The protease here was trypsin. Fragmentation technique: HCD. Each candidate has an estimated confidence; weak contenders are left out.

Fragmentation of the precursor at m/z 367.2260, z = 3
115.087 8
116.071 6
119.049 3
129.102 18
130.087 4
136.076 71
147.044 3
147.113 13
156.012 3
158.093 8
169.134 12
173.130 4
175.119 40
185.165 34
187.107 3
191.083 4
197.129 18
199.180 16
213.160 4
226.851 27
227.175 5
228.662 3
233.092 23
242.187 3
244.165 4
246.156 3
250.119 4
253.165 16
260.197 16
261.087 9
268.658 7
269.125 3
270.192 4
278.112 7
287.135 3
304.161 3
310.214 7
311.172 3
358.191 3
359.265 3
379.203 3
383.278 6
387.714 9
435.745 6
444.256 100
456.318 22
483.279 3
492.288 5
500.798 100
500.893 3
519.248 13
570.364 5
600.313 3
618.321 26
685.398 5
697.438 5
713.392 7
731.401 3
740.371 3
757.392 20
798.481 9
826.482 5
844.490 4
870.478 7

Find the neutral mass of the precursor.
Evaluating 3 × (m/z − 1.00728) gives 1098.656 Da.

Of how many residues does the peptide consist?
Peptide length = 9 residues.

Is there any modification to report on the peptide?
The answer is no.

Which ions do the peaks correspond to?
175.12  y1+
304.16  y2+
519.25  y4+
618.32  y5+
387.71  y6++
444.26  y7++
500.80  y8++
213.16  b2+
158.09  y1-NH3+
287.14  y2-NH3+
600.31  y5-H2O+
757.39  y6-NH3+
379.20  y6-NH3++
870.48  y7-NH3+
435.75  y7-NH3++
492.29  y8-NH3++
185.17  a2+
187.11  VS internal
199.18  LI-CO internal
227.18  LI internal
270.19  IR internal
383.28  LIR internal

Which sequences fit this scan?
VLIRVSQER 99%